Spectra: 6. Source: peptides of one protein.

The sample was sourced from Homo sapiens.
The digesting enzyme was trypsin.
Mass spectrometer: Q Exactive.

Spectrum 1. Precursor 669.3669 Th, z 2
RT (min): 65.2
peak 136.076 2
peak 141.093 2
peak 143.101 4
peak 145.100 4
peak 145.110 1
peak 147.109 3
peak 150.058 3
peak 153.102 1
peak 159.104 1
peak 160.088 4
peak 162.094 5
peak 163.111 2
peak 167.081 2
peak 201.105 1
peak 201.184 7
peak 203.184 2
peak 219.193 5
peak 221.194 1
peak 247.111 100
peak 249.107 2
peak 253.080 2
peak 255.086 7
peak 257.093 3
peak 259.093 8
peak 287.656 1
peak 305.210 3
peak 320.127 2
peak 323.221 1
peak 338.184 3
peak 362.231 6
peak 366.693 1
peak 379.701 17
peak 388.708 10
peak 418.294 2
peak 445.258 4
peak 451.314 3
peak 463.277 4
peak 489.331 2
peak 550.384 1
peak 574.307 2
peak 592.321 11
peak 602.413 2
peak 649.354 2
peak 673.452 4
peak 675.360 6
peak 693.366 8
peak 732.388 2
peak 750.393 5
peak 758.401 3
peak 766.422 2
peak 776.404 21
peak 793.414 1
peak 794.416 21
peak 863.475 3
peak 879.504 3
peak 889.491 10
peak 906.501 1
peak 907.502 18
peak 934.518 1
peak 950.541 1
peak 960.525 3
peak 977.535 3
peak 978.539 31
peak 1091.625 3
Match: (+304.21)-GTETTLALPM (99%)
Ion assignments:
mz,ion
150.058,y1
247.111,y2
305.210,tag ion
362.231,b1
463.277,b2
574.307,b3-18
592.321,b3
675.360,b4-18
693.366,b4
766.422,a5
776.404,b5-18
794.416,b5
879.504,a6
889.491,b6-18
907.502,b6
950.541,a7
960.525,b7-18
978.539,b7
1091.625,b8

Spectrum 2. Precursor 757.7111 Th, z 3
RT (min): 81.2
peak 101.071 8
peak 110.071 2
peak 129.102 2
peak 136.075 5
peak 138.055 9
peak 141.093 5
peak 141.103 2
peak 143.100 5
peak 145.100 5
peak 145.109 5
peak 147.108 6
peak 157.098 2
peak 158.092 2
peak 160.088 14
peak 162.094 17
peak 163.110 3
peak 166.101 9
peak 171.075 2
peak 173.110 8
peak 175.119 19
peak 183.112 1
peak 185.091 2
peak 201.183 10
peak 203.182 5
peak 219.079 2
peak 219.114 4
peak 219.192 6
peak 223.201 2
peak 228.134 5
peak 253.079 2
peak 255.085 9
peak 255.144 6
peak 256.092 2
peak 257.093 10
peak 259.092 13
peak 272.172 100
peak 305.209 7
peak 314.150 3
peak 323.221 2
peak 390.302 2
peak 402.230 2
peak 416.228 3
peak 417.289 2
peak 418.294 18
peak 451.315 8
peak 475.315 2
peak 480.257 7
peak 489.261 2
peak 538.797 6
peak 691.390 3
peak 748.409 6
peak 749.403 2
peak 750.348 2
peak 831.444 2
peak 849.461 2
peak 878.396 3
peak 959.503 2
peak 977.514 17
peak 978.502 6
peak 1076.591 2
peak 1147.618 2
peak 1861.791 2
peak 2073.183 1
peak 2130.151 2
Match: (+304.21)-IGTDGTQVAM(+15.99)VQFTDDPR (99%)
Ion assignments:
mz,ion
101.071,immonium Q
158.092,y1-17
175.119,y1
219.079,internal AM(+15.99)
228.134,internal QV
255.144,y2-17
272.172,y2
305.209,tag ion
390.302,a1
418.294,b1
475.315,b2
691.390,b4
748.409,b5
750.348,y6
831.444,b6-18
849.461,b6
878.396,y7
959.503,b7-18
977.514,b7
1076.591,b8
1147.618,b9

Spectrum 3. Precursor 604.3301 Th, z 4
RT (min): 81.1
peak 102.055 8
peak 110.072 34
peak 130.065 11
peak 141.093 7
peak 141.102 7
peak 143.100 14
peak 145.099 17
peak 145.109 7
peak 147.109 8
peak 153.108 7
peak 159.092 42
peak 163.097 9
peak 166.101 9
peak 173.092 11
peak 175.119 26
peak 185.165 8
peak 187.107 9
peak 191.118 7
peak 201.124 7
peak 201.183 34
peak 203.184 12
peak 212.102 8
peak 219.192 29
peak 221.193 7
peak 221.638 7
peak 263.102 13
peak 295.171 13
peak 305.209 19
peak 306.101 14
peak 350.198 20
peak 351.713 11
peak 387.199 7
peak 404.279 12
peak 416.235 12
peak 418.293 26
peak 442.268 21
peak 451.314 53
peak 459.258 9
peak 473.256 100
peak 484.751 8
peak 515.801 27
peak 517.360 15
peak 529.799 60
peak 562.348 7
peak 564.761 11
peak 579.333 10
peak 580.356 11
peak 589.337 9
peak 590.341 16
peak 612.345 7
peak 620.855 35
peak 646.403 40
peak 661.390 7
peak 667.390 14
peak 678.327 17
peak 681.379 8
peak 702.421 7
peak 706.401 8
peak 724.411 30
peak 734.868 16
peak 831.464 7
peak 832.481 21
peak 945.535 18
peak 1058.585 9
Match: (+304.21)-HFLENLVTAFDVGSEK(+304.21) (99%)
Ion assignments:
mz,ion
102.055,immonium E
110.072,immonium H
173.092,internal TA
201.124,internal VT
221.638,b1^2
263.102,internal FD
295.171,b2^2
305.209,tag ion
351.713,b3^2
416.235,b4^2
442.268,b1
451.314,y1
473.256,b5^2
529.799,b6^2
562.348,y2-18
579.333,b7^2
580.356,y2
589.337,b2
620.855,b8-18^2
667.390,y3
702.421,b3
706.401,y4-18
724.411,y4
831.464,b4
1058.585,b6

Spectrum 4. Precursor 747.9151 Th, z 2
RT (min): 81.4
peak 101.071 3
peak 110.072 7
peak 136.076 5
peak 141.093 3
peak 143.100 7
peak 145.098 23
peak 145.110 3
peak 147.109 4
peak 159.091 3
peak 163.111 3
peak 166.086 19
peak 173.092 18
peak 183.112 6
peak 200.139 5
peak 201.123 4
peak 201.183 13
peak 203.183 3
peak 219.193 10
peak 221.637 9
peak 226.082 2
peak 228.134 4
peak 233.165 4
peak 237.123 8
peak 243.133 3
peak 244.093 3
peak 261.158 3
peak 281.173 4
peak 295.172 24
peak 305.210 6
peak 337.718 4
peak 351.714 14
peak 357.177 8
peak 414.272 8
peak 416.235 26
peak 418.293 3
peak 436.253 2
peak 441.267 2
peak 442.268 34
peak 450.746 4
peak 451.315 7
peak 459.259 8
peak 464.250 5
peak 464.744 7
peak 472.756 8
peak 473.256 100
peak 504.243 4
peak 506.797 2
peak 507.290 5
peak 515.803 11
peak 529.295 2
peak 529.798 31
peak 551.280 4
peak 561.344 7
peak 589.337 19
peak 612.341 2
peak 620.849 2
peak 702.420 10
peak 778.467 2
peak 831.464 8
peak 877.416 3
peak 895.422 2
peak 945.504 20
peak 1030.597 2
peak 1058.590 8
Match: (+304.21)-HFLENLVTAF (99%)
Ion assignments:
mz,ion
110.072,immonium H
145.098,internal TA-28
166.086,y1
173.092,internal TA
183.112,internal VT-18
200.139,internal NL-28
201.123,internal VT
226.082,internal EN-18
228.134,internal NL
233.165,internal FL-28
237.123,y2
243.133,internal LE
244.093,internal EN
261.158,internal FL
305.210,tag ion
357.177,internal LEN
414.272,a1
442.268,b1
464.250,b5-18^2
464.744,b5-17^2
473.256,b5^2
504.243,internal FLEN
529.798,b6^2
561.344,a2
589.337,b2
620.849,b8-18^2
702.420,b3
831.464,b4
945.504,b5
1030.597,a6
1058.590,b6

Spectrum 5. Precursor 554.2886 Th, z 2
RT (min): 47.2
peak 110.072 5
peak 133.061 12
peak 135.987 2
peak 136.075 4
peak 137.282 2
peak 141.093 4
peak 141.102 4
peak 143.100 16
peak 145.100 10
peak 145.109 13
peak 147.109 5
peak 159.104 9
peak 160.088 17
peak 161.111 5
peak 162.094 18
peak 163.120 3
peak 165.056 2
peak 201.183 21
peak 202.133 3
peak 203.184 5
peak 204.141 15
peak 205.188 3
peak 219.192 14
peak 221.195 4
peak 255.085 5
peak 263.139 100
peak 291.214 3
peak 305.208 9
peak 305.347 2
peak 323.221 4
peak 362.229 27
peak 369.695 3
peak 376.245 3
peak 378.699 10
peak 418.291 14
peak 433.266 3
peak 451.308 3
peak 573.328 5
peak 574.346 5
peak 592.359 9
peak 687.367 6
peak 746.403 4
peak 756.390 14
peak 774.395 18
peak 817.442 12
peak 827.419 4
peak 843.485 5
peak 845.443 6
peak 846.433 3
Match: (+304.21)-GPGGNSAPF (99%)
Ion assignments:
mz,ion
263.139,y2
305.208,tag ion
362.229,b1
573.328,b4
687.367,b5
746.403,a6
756.390,b6-18
774.395,b6
817.442,a7
827.419,b7-18
845.443,b7

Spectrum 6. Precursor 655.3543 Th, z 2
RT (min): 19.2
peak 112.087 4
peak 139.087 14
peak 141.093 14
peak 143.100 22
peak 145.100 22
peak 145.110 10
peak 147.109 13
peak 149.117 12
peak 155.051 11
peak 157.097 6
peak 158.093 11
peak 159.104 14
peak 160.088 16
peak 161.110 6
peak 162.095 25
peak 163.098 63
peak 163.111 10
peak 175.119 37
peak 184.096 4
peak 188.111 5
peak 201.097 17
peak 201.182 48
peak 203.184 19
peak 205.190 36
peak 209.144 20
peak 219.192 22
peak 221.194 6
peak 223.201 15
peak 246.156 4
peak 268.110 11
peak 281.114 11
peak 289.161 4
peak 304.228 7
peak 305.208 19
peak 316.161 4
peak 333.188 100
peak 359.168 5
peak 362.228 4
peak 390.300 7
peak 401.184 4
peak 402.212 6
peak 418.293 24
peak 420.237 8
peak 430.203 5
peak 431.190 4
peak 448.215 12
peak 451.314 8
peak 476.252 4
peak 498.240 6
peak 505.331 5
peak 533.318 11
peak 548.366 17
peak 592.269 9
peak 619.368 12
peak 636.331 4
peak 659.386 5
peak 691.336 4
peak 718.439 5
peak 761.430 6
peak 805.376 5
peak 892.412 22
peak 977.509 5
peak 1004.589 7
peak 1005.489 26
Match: (+304.21)-ISNVGSN(+0.98)SAR (99%)
Ion assignments:
mz,ion
112.087,immonium R-17
158.093,y1-17
175.119,y1
246.156,y2
316.161,y3-17
333.188,y3
390.300,a1
418.293,b1
430.203,y4-18
431.190,y4-17
448.215,y4
505.331,b2
592.269,y6
619.368,b3
691.336,y7
718.439,b4
805.376,y8
892.412,y9

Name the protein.
Collagen alpha-1(XIV) chain (COL14A1, Q05707).